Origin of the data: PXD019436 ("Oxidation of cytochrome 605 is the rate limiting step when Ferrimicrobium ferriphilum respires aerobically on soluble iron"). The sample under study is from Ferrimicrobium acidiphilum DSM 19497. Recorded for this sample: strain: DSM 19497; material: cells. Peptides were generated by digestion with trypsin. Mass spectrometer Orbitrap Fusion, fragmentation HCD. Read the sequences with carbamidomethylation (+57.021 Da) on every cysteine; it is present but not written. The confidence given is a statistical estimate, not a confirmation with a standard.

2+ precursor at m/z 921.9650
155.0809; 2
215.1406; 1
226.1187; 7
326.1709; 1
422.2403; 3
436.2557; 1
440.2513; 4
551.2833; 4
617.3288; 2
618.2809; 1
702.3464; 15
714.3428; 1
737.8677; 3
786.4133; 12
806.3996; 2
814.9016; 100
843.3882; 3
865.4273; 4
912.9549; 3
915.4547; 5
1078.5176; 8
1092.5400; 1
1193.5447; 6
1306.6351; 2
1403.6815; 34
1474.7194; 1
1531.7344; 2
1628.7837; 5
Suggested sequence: LTPGAPLDYEPQSELGR
How sure: 99%
PTMs: none; Chemical formula: C81H127N21O28; Bond coverage: 10 of 16; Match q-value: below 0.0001; Source protein: p-aminobenzoate N-oxygenase AurF (FEAC_14740, A0A0D8FUP8); Protein positions: 129-145; Species: Ferrimicrobium acidiphilum; Measured neutral mass: 1841.915 Da; Peptide ends: one end was not made by the enzyme; Residues whose order the peaks leave open: P11-R17
Matched peaks:
155.0809; 2 (int(PG))
215.1406; 1 (b2)
226.1187; 7 (int(PQ))
326.1709; 1 (int(PLD))
422.2403; 3 (b5-H2O)
436.2557; 1 (int(PGAPL))
440.2513; 4 (b5)
551.2833; 4 (int(PGAPLD))
617.3288; 2 (n/a)
618.2809; 1 (int(PLDYE))
702.3464; 15 (y12^2)
714.3428; 1 (n/a)
737.8677; 3 (y13^2)
786.4133; 12 (y7)
806.3996; 2 (n/a)
814.9016; 100 (y15^2)
843.3882; 3 (n/a)
865.4273; 4 (y16^2)
912.9549; 3 (prec-H2O^2)
915.4547; 5 (y8)
1078.5176; 8 (y9)
1092.5400; 1 (n/a)
1193.5447; 6 (y10)
1306.6351; 2 (y11)
1403.6815; 34 (y12)
1474.7194; 1 (y13)
1531.7344; 2 (y14)
1628.7837; 5 (y15)